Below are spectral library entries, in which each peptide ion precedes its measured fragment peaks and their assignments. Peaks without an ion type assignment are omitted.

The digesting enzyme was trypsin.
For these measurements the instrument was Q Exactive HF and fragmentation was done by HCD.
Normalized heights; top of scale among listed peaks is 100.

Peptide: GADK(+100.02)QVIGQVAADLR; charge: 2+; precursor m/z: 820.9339
175.119 = 22 <y1>, 228.134 = 15 <internal QV>, 244.093 = 4 <b3>, 288.203 = 57 <y2>, 344.145 = 7 <internal DK(+100.02)>, 357.177 = 11 <internal K(+100.02)Q>, 403.230 = 7 <y3>, 454.193 = 12 <b4-H2O>,
456.244 = 8 <internal K(+100.02)QV>, 472.204 = 22 <b4>, 474.268 = 8 <y4>, 545.305 = 18 <y5>, 571.274 = 5 <internal DK(+100.02)QV>, 582.251 = 7 <b5-H2O>, 600.261 = 10 <b5>, 644.373 = 13 <y6>,
681.319 = 6 <b6-H2O>, 682.303 = 3 <b6-NH3>, 699.331 = 13 <b6>, 772.433 = 9 <y7>, 794.407 = 2 <b7-H2O>, 812.422 = 7 <b7>, 829.453 = 100 <y8>, 942.537 = 92 <y9>,
1041.605 = 54 <y10>, 1152.641 = 8 <y11-NH3>, 1169.664 = 30 <y11>
Probability: 0.90

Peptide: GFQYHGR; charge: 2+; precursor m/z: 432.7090
84.045 = 9 <imm. Q-NH3>, 101.071 = 29 <imm. Q>, 110.072 = 10 <imm. H>, 120.081 = 26 <imm. F>, 136.076 = 100 <imm. Y>, 158.093 = 3 <y1-NH3>, 175.119 = 13 <y1>, 177.102 = 55 <a2>,
205.097 = 10 <b2>, 232.140 = 19 <y2>, 322.151 = 20 <y5-NH3++>, 333.155 = 6 <b3>, 352.173 = 2 <y3-NH3>, 369.198 = 20 <y3>, 532.263 = 35 <y4>, 643.292 = 11 <y5-NH3>,
660.320 = 16 <y5>
Probability: 0.98